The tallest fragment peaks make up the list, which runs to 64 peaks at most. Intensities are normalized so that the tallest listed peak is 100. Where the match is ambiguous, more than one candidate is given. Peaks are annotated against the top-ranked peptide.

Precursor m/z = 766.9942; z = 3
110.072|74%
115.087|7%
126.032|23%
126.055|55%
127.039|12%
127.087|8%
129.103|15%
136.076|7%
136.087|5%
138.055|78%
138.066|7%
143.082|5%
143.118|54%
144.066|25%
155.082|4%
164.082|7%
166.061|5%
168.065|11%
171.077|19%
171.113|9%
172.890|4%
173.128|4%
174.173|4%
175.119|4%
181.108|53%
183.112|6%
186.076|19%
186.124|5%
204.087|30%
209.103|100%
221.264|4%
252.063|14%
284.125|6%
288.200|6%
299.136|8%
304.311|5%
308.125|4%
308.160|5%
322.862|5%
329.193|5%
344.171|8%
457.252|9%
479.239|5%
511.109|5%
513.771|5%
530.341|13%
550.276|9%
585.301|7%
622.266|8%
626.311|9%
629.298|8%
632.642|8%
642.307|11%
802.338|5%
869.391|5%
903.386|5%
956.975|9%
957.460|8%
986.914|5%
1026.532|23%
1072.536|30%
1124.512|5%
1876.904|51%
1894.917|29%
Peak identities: 175.119 [y1+]; 530.341 [y4+]; 1124.512 [y9+]; 209.103 [b2+]; 550.276 [b5+]; 344.171 [b6++]; 1026.532 [y9-H3PO4+]; 513.771 [y9-H3PO4++]; 181.108 [a2+]; 479.239 [PPFH internal]; 110.072 [imm H]; 136.076 [imm Y]
Candidate sequences: {"HAPPFHY[Phospho]SSAPNS[Phospho]TDKLNR": 0.35, "HAPPFHY[Phospho]SSAPNST[Phospho]DKLNR": 0.15, "HAPPFHYSS[Phospho]APNS[Phospho]TDKLNR": 0.15, "HAPPFHYS[Phospho]SAPNS[Phospho]TDKLNR": 0.10}
Positional isomers that this scan does not fully resolve.
Observed mass: 2297.961 Da

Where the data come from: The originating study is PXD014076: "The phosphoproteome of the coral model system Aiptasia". Sample: Exaiptasia diaphana. Recorded for this sample: material: whole anemones; extract: TiO2 phosphopeptide enrichment after high pH fractionation. Digestion of the proteins employed trypsin. Multiply charged fragments may be listed at their singly charged m/z, since the data were charge-deconvoluted.